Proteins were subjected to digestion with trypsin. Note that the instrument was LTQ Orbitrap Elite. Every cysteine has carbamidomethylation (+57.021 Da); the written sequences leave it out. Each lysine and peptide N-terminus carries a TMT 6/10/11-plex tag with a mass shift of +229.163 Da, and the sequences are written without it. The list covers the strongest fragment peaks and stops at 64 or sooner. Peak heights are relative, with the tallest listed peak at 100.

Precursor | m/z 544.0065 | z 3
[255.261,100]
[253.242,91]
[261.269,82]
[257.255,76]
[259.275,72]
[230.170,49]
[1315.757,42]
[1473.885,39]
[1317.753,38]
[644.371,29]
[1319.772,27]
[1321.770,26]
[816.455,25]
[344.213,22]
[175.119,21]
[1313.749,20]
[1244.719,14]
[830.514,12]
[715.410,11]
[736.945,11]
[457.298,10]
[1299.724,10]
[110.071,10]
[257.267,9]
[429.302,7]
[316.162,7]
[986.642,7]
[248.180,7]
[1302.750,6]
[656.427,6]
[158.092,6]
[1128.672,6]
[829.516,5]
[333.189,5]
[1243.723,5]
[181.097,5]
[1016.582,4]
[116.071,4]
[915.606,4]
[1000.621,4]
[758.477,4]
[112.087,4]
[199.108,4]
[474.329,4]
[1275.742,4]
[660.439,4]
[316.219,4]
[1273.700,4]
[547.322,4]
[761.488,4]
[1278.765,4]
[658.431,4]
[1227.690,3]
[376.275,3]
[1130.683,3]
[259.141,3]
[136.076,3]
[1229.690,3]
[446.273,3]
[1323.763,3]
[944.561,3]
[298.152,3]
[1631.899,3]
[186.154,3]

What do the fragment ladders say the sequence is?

The neutral mass is 1628.998 Da for the 3+ precursor at m/z 544.0065.

y ladder (C-terminus first), start = water + proton (19.018):
y1 175.119: +156.101 = R
y3 333.189: +158.070 = possibly A + S, or G + T
y4 446.273: +113.084 = L/I
y5 547.322: +101.049 = T
y6 644.371: +97.049 = P
y7 715.410: +71.039 = A
y8 816.455: +101.045 = T
From the end of the y ladder to the whole peptide (MH+): 813.55 = an unread stretch

Reading from the N-terminal end, the b series starts at a proton (1.007):
b1 344.213: +343.206 = N with the terminal +229.16
b2 457.298: +113.085 = L/I
b4 915.606: +458.308 = possibly K(+229.16) + T
b5 986.642: +71.036 = A

From b 457.298, y 816.455 and the neutral mass: 357.26 = K(+229.16)

Sequence with mass gaps: NLKTAPTL[158.070 Da]R. Mass does not tell L from I, so L stands for either.

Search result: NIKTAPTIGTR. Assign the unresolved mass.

158.070: GT, 158.069 by calculation
Its calculated mass is 1628.998 Da, and the precursor gives 1628.998.

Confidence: high
Fragment matches:
m/z 112.087: immonium R-NH3
m/z 158.092: y1-NH3
m/z 175.119: y1
m/z 230.170: cleaved tag
m/z 259.141: y2-NH3
m/z 316.162: y3-NH3
m/z 316.219: a1
m/z 333.189: y3
m/z 344.213: b1
m/z 429.302: a2
m/z 446.273: y4
m/z 457.298: b2
m/z 547.322: y5
m/z 644.371: y6
m/z 715.410: y7
m/z 816.455: y8
m/z 915.606: b4
m/z 986.642: b5